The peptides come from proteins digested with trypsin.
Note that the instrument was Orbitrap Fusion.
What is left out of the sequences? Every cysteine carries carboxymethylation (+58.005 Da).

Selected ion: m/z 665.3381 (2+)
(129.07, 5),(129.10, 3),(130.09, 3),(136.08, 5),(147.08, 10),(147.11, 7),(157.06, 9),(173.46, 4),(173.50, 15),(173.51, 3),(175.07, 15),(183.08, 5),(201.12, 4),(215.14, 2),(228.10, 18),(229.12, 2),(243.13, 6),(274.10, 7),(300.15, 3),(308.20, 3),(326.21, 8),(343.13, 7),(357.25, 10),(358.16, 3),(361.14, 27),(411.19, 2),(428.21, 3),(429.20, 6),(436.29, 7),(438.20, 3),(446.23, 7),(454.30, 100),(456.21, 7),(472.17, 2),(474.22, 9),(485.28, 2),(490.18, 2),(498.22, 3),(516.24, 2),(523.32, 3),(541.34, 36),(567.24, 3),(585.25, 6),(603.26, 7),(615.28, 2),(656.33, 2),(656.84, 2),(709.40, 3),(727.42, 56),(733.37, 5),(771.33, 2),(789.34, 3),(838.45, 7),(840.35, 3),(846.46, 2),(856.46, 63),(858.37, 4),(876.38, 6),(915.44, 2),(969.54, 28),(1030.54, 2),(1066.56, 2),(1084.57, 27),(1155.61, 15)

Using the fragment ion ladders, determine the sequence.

Precursor m/z 665.3381, charge 2+, neutral mass 1328.662 Da.

The y-ion series, read from the C-terminus, with a start of 19.018 (water plus a proton):
y1 147.11: +128.09 = K
y3 357.25: +210.14 = possibly L/I + P
y4 454.30: +97.05 = P
y5 541.34: +87.04 = S
y6 727.42: +186.08 = W
y7 856.46: +129.04 = E
y8 969.54: +113.08 = L/I
y9 1084.57: +115.03 = D
y10 1155.61: +71.04 = A
Taking the last y ion from MH+ leaves 174.06 = tentatively S + S

Stepping through the b ions from the N-terminus, beginning from a proton (1.007):
b2 175.07: +174.06 = tentatively S + S
b? 361.14: +186.07 = possibly W, or A + D, or E + G
b? 474.22: +113.08 = L/I
b? 603.26: +129.04 = E
b? 789.34: +186.08 = W
b? 876.38: +87.04 = S

Putting the steps together: [174.06]ADLEWSP[210.14]K. This is not a full sequence. Each L may be isoleucine.

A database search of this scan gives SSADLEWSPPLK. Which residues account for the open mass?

SS weighs 174.064, for the gap of 174.06.
PL weighs 210.137, for the gap of 210.14.
Its calculated mass is 1328.661 Da, and the precursor gives 1328.662.

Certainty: very strong, 99%
Fragment ions:
- 147.11: y1
- 357.25: y3
- 454.30: y4
- 541.34: y5
- 727.42: y6
- 856.46: y7
- 969.54: y8
- 485.28: y8²⁺
- 1084.57: y9
- 1155.61: y10
- 175.07: b2
- 361.14: b4
- 474.22: b5
- 603.26: b6
- 789.34: b7
- 876.38: b8
- 129.10: y1-H2O
- 130.09: y1-NH3
- 436.29: y4-H2O
- 523.32: y5-H2O
- 709.40: y6-H2O
- 838.45: y7-H2O
- 1066.56: y9-H2O
- 157.06: b2-H2O
- 228.10: b3-H2O
- 343.13: b4-H2O
- 456.21: b5-H2O
- 585.25: b6-H2O
- 771.33: b7-H2O
- 858.37: b8-H2O
- 147.08: a2
- 446.23: a5
- 656.33: precursor-H2O²⁺
- 201.12: int DL-CO
- 215.14: int LE-CO
- 229.12: int DL
- 243.13: int LE
- 274.10: int SAD
- 300.15: int ADL
- 308.20: int PPL
- 358.16: int DLE
- 429.20: int ADLE